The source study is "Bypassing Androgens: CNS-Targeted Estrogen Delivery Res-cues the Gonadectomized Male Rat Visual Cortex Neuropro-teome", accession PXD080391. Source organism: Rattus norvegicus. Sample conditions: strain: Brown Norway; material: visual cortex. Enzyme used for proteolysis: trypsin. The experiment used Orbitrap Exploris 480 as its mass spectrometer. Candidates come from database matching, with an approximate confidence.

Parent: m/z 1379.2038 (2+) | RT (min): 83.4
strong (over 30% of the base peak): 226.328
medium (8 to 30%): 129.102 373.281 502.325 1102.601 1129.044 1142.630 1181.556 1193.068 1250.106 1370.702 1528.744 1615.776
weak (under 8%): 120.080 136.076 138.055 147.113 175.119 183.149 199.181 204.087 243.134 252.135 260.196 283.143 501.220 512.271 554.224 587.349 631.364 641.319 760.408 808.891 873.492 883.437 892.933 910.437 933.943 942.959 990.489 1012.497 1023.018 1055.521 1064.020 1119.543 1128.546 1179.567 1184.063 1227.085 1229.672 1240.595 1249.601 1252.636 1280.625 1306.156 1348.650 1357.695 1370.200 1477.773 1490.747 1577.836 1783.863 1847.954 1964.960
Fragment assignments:
y1	147.113
y2	260.196
y3	373.281
y4	502.325
y5	631.364
y6	760.408
y7	873.492
y10	1142.630
y11	1229.672
y13	1477.773
y19^2	1102.601
b4	554.224
b7	910.437
b9	1181.556
b10	1280.625
b12	1528.744
b13	1615.776
b15	1783.863
b16^2	942.959
b18^2	1064.020
b19^2	1128.546
b20^2	1193.068
b21^2	1249.601
b22^2	1306.156
y1-H2O	129.102
b15-H2O^2	883.437
b17-H2O^2	990.489
b18-NH3^2	1055.521
b19-H2O^2	1119.543
b20-H2O^2	1184.063
b21-H2O^2	1240.595
a2	283.143
a10	1252.636
p-H2O^2	1370.200
p-NH3^2	1370.702
int IE	243.134
int IEEE	501.220
int PATIE	512.271
immonium F	120.080
immonium Y	136.076
b19^2 isotope	1129.044
b21^2 isotope	1250.106
Best match: FYQDLKDRDVTFSPATIEEELIK
Reliability: near certain, 99%
Modified residues: none | Elemental formula: C125H193N29O41 | Calculated mass: 2756.3909 Da | Precursor error: +0.8 ppm | Backbone bonds with an ion: 14 of 22 | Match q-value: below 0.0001 | Order not fixed by the main ion series: F1-D4, L5-D7, R8-D9, T11-F12, P14-A15